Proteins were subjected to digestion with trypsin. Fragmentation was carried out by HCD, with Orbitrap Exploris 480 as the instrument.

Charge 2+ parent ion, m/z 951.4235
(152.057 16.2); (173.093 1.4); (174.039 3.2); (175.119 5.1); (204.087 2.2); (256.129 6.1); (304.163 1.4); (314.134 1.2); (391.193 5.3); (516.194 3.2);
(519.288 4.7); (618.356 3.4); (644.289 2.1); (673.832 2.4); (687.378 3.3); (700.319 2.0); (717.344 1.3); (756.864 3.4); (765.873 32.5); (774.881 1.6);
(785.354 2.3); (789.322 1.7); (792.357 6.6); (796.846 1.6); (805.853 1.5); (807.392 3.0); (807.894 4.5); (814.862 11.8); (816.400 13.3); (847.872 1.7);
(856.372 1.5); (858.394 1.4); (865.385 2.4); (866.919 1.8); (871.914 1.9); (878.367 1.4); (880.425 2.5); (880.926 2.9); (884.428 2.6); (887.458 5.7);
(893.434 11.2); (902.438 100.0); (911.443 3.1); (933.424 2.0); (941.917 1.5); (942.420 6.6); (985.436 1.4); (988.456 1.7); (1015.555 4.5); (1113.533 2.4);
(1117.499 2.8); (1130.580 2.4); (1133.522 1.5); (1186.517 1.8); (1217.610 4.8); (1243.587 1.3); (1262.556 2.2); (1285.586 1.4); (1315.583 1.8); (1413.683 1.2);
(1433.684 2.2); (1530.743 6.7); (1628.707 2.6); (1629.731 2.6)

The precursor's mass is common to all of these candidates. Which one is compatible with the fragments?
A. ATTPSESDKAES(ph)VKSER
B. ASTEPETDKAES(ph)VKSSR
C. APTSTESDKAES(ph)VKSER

Result: A, ATTPSESDKAES(ph)VKSER.

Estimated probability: 99%
Marked peaks: {"173.093": "b2", "175.119": "y1", "256.129": "b3-H2O", "304.163": "y2", "314.134": "internal-PSE", "391.193": "y3", "516.194": "internal-PSESD", "519.288": "y4", "618.356": "y5", "644.289": "internal-PSESDK", "673.832": "y12-H3PO4^2", "687.378": "y6-H3PO4", "717.344": "y13-H3PO4^2", "765.873": "y14-H3PO4^2", "785.354": "y6", "789.322": "b8", "805.853": "y14-H2O^2", "814.862": "y14^2", "816.400": "y15-H3PO4^2", "856.372": "y15-H2O^2", "865.385": "y15^2", "866.919": "y16-H3PO4^2", "887.458": "y8-H3PO4", "902.438": "p-H3PO4^2", "942.420": "p-H2O^2", "985.436": "y8", "988.456": "b10", "1015.555": "y9-H3PO4", "1113.533": "y9", "1117.499": "b11", "1130.580": "y10-H3PO4", "1186.517": "b12-H3PO4", "1217.610": "y11-H3PO4", "1285.586": "b13-H3PO4", "1315.583": "y11", "1413.683": "b14-H3PO4", "1433.684": "y13-H3PO4", "1530.743": "y14-H3PO4", "1628.707": "y14"}